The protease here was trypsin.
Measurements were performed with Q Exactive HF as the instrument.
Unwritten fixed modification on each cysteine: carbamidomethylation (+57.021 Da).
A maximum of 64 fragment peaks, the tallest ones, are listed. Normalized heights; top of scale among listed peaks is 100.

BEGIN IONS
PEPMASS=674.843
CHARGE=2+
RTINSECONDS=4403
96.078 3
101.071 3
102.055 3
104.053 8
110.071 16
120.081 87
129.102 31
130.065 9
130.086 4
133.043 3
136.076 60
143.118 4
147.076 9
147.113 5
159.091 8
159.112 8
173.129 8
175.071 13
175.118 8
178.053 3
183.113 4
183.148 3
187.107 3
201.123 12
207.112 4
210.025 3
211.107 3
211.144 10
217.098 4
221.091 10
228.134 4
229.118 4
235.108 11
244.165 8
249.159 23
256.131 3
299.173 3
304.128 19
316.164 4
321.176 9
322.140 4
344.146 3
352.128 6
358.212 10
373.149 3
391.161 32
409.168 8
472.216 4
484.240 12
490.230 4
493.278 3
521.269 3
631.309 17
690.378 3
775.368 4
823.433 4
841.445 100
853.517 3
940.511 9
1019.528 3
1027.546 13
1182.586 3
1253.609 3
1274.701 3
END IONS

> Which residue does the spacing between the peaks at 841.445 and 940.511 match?
The gap amounts to 99.066; the matching residue is valine (V) at residue mass 99.068.

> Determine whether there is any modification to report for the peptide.
No, none to report.

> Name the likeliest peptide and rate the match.
SSFSVPIFYSSK
Posterior probability: 0.99

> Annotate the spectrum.
120.08 (F immonium), 129.10 (y1-H2O), 130.09 (y1-NH3), 136.08 (Y immonium), 147.08 (a2), 147.11 (y1), 159.11 (SV-CO internal), 175.07 (b2), 183.15 (PI-CO internal), 187.11 (SV internal), 207.11 (SF-CO internal), 211.14 (PI internal), 217.10 (SF-H2O internal), 235.11 (SF internal), 304.13 (b3-H2O), 321.18 (y3), 322.14 (b3), 358.21 (PIF internal), 391.16 (b4-H2O), 409.17 (b4), 484.24 (y4), 490.23 (b5-H2O), 631.31 (y5), 823.43 (y7-H2O), 841.45 (y7), 940.51 (y8), 1027.55 (y9)

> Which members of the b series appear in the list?
b2, b3 and b4.

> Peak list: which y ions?
y1, y3, y4, y5, y7, y8 and y9.

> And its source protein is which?
Complement component C6 (C6, P13671), residues 277 to 288.

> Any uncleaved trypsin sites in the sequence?
The peptide contains none.